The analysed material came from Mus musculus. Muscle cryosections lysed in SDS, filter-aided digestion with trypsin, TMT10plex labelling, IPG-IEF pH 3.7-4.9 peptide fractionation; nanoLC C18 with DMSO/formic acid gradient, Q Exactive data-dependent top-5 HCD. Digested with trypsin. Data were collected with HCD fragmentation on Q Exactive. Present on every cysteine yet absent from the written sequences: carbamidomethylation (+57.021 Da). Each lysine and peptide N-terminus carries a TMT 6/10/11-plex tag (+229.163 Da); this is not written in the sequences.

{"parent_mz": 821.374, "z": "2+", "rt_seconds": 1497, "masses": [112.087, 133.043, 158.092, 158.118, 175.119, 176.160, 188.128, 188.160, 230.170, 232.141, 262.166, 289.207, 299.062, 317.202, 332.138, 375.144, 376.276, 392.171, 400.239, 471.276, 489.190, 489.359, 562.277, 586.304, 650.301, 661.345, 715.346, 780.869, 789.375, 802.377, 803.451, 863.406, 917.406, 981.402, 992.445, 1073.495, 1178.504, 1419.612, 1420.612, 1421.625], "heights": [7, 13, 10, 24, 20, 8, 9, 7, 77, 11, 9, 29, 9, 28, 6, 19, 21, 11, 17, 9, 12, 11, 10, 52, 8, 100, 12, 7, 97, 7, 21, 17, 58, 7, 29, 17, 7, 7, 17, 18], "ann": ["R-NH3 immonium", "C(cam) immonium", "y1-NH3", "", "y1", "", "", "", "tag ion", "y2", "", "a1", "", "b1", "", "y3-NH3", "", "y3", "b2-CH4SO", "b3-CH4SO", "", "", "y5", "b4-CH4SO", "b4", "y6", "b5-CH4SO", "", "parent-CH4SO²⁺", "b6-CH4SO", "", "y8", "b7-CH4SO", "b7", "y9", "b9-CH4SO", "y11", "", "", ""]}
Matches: {"SM(+15.99)ADESDVGICGR": "very strong"}
Elemental formula: C61[13C]4H109N18[15N]O26S2
Calculated monoisotopic mass: 1640.7337 Da
Cleavages seen: 9 of 12
From protein: ATP-binding cassette sub-family A member 9 (Abca9, Q8K449)
Protein positions: 795-807
Protein's organism: Mus musculus
Measured neutral mass: 1640.733 Da